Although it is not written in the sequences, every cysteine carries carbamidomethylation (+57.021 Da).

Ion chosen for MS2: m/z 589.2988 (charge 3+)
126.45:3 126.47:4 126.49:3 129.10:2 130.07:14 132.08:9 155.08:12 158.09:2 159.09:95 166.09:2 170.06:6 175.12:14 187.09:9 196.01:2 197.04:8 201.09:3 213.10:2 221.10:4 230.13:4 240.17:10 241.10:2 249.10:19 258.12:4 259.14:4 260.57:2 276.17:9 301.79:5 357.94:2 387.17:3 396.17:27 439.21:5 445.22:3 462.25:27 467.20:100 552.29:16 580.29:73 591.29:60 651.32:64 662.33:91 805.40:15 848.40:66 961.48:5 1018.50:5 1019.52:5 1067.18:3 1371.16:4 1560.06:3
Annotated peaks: 175.12 [y1 +R] | 276.17 [y2 +T] | 462.25 [y3 +W] | 591.29 [y4 +E] | 662.33 [y5 +A] | 848.40 [y6 +W] | 961.48 [y7 +I] | 249.10 [b2 +(-17.03)-QH] | 396.17 [b3 +F] | 467.20 [b4 +A] | 580.29 [b5 +L] | 651.32 [b6 +A] | 805.40 [b8 +PG] | 158.09 [y1-NH3] | 259.14 [y2-NH3] | 445.22 [y3-NH3] | 221.10 [a2] | 439.21 [a4] | 552.29 [a5] | 155.08 [PG internal] | 201.09 [AE internal] | 230.13 [WA-CO internal] | 258.12 [WA internal] | 387.17 [WAE internal] | 159.09 [W immonium]
Match: (-17.03)-QHFALAPGIWAEWTR, probability 0.99
Modifications: cyclisation to pyroglutamate on the N-terminus | Molecular formula: C85H116N22O20 | Calculated monoisotopic mass: 1764.8736 Da | Error: +0.5 ppm | Matched intensity: 87% | Backbone bonds with an ion: 12 of 14 | Source protein: Uncharacterized protein (SMACR_08951, A0A8S8ZRW8) | Residues: 427-441 | Protein's organism: Sordaria macrospora

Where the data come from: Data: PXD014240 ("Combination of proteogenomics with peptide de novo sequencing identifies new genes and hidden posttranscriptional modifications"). Source species: Sordaria macrospora. Sample conditions: strain: R19027 (wild type); genotype: wild type; genome: PRJNA391581; material: mycelium; time: 7 days; medium: BMM liquid medium; method: trypsin digestion, pH 8. Digestion of the proteins employed trypsin.